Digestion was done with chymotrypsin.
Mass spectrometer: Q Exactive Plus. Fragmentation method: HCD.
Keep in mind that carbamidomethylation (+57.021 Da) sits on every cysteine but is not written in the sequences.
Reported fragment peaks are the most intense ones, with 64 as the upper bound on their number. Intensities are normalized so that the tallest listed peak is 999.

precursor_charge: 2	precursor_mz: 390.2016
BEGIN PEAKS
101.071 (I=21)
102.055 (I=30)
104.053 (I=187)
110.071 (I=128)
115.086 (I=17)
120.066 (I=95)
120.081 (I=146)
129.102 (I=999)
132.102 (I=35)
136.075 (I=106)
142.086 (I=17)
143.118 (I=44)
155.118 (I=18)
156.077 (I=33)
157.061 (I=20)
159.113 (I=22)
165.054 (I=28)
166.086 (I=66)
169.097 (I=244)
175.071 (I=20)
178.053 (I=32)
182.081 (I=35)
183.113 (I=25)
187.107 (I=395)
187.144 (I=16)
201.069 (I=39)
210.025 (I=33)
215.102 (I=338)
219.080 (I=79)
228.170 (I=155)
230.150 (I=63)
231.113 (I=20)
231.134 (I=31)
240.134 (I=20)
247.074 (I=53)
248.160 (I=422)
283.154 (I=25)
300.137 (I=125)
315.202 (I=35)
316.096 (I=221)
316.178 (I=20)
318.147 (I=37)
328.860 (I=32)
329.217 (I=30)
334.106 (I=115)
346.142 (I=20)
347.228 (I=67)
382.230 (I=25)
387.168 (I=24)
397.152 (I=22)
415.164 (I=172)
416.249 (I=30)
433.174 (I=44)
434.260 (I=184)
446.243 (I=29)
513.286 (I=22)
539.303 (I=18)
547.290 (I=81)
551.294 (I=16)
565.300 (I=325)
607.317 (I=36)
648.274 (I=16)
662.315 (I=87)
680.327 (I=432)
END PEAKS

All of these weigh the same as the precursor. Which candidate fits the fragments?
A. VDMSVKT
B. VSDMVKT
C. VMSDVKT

A, sequence VDMSVKT. Compare the matched b and y ions: 10 for A, 6 for B and 7 for C.

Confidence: 99%
Peak identities:
- y1 +T, 120.066
- y2 +K, 248.160
- y3 +V, 347.228
- y4 +S, 434.260
- y5 +M, 565.300
- y5²⁺, 283.154
- y6 +D, 680.327
- b2 +VD, 215.102
- b3 +M, 346.142
- b4 +S, 433.174
- y1-H2O, 102.055
- y2-H2O, 230.150
- y2-NH3, 231.134
- y3-H2O, 329.217
- y4-H2O, 416.249
- y5-H2O, 547.290
- y6-H2O, 662.315
- b4-H2O, 415.164
- a2, 187.107
- a3, 318.147
- internal-MS-H2O, 201.069
- internal-MS, 219.080
- internal-VK, 228.170
- internal-DM, 247.074
- internal-SVK, 315.202
- internal-DMS-H2O, 316.096
- internal-DMS, 334.106
- internal-MSVK, 446.243
- immonium M, 104.053